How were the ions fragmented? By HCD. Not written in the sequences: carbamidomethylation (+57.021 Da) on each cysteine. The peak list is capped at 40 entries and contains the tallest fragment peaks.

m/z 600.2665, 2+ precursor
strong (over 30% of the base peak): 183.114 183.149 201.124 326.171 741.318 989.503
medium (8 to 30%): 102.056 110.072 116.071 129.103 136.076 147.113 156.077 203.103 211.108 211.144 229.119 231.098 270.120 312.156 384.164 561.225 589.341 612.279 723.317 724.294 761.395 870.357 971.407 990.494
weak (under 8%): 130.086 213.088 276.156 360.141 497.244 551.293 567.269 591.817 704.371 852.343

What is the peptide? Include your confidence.
EVTEEDLNNH
Assignment confidence: 99%

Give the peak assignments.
[(102.06, "a1"), (110.07, "immonium H"), (156.08, "y1"), (201.12, "a2"), (203.10, "internal-TE-CO"), (211.11, "b2-H2O"), (213.09, "internal-TE-H2O"), (229.12, "b2"), (231.10, "internal-TE"), (270.12, "y2"), (312.16, "b3-H2O"), (360.14, "internal-TEE"), (384.16, "y3"), (497.24, "y4"), (612.28, "y5"), (724.29, "y6-NH3"), (741.32, "y6"), (852.34, "y7-H2O"), (870.36, "y7"), (971.41, "y8")]

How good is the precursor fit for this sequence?
m/z calculated: 600.2624. Resulting error: +6.9 ppm.

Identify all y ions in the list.
y1, y2, y3, y4, y5, y6, y7 and y8.

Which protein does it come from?
3-hydroxyisobutyryl-CoA hydrolase, mitochondrial (HIBCH, Q6NVY1), residues 366 to 375.

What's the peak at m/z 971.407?
Peak at m/z 971.407, assigned y8: the last 8 residues (TEEDLNNH), charge 1+.